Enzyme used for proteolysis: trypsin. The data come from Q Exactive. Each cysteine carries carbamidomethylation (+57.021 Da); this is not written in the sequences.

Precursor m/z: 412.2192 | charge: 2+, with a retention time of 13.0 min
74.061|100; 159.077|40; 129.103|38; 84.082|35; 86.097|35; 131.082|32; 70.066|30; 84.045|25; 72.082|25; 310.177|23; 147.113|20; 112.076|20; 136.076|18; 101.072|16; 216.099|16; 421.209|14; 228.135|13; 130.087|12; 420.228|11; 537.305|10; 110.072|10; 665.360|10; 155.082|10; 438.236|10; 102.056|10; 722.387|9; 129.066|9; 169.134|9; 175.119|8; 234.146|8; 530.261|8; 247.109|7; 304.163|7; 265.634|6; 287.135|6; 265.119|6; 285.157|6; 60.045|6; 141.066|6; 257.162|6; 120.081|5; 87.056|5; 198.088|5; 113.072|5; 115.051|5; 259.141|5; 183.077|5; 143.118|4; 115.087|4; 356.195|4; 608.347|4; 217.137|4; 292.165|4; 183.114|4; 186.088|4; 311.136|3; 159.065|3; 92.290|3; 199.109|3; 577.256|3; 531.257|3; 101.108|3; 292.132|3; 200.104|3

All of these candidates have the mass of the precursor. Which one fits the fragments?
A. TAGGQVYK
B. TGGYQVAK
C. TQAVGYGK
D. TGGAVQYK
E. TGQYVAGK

Answer: D
Totals of matched b and y ions: 5 for A, 6 for B, 2 for C, 10 for D and 6 for E.

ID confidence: 0.99
Fragment annotation: {"147.11": "y1 +K", "310.18": "y2 +Y", "438.24": "y3 +Q", "537.31": "y4 +V", "608.35": "y5 +A", "665.36": "y6 +G", "722.39": "y7 +G", "159.08": "b2 +TG", "216.10": "b3 +G", "287.14": "b4 +A", "129.10": "y1-18", "130.09": "y1-17", "292.17": "y2-18", "420.23": "y3-18", "421.21": "y3-17", "141.07": "b2-18", "198.09": "b3-18", "74.06": "a1", "131.08": "a2", "259.14": "a4", "87.06": "internal GG-28", "115.05": "internal GG", "129.07": "internal GA", "186.09": "internal GGA", "228.14": "internal VQ", "285.16": "internal GGAV", "292.13": "internal QY", "356.20": "internal GAVQ", "72.08": "Imm-V", "84.05": "Imm-Q-17", "84.08": "Imm-K-17", "101.07": "Imm-Q", "101.11": "Imm-K", "136.08": "Imm-Y"}